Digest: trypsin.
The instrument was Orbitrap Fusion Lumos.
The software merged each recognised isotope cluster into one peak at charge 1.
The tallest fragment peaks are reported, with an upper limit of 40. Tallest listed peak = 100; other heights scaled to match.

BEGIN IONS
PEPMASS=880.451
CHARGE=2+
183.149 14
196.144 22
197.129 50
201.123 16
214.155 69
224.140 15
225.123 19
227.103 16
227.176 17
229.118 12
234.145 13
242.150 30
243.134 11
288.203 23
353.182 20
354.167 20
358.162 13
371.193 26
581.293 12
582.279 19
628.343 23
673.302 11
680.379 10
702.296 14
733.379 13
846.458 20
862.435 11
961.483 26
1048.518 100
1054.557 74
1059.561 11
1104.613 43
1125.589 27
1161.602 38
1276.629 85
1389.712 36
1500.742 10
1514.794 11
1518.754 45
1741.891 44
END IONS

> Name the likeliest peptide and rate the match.
QIEIDISDLEQELSK (firm)

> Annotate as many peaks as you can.
int IS 201.123
a(2) 214.155
b(2)-H2O 224.140
b(2)-NH3 225.123
int ID 229.118
y(2) 234.145
b(2) 242.150
int IE 243.134
b(3)-H2O 353.182
b(3)-NH3 354.167
int EID 358.162
b(3) 371.193
b(5)-NH3 582.279
y(6) 733.379
y(7) 846.458
y(8) 961.483
y(9) 1048.518
y(10) 1161.602
y(11) 1276.629
y(12) 1389.712
y(13)-H2O 1500.742
y(13) 1518.754

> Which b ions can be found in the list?
b2 and b3.

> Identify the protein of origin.
Serine/threonine-protein kinase GIN4 (GIN4, Q12263), residues 611 to 625.